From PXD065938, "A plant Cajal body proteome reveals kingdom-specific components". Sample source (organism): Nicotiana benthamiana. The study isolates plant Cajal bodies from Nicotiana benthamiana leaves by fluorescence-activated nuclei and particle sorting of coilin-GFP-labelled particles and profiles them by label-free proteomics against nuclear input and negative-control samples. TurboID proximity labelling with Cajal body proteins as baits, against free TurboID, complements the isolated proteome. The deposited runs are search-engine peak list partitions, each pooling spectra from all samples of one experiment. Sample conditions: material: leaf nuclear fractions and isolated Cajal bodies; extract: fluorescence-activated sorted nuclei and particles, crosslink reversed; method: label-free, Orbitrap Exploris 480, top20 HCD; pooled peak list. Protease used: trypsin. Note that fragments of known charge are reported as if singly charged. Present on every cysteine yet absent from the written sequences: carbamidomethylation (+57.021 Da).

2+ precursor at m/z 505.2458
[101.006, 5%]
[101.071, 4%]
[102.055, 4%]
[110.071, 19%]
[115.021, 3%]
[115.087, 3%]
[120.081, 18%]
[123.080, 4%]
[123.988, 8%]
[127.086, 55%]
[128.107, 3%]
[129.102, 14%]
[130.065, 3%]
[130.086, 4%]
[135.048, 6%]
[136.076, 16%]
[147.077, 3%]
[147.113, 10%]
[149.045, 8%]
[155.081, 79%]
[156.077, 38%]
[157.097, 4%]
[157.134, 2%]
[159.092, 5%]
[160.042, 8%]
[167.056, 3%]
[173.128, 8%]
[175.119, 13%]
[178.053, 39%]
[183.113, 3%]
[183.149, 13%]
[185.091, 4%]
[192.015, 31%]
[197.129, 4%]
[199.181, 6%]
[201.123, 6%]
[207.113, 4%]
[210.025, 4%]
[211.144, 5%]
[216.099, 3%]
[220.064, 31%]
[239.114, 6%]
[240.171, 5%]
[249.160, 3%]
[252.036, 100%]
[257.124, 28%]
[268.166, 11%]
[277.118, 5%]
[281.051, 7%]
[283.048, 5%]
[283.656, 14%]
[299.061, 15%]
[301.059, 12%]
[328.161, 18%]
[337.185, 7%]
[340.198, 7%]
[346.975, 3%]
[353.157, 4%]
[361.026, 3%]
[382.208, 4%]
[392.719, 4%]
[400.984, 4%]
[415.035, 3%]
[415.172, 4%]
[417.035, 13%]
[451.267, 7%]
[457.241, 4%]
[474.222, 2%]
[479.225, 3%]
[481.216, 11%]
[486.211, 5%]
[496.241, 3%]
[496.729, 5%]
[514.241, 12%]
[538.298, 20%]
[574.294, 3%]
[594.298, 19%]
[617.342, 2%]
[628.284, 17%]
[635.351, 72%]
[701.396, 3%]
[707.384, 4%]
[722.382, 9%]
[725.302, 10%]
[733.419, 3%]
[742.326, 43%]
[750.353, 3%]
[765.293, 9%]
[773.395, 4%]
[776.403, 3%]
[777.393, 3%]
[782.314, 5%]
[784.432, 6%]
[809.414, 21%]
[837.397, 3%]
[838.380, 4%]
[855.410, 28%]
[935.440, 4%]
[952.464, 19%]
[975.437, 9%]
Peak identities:
110.071  immonium H
127.086  a2
155.081  b2
156.077  y1
159.092  immonium W
239.114  y2-H2O
240.171  a3
257.124  y2
268.166  b3
328.161  y3
382.208  b4
415.172  internal NNW
479.225  b5-NH3
486.211  internal NNWA
496.241  precursor-H2O++
496.729  precursor-NH3++
514.241  y4
628.284  y5
725.302  y6-NH3
742.326  y6
838.380  y7-NH3
855.410  y7
935.440  y8-NH3
952.464  y8
Proposed peptide: GPLNNWATH
Confidence: 0.99
Modified residues: none
Formula: C45H64N14O13
Theoretical neutral mass: 1008.4777 Da
Error: -0.7 ppm
Intensity explained: 36%
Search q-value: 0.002
Precursor neutral mass: 1008.477 Da
Peptide ends: one end was not made by the enzyme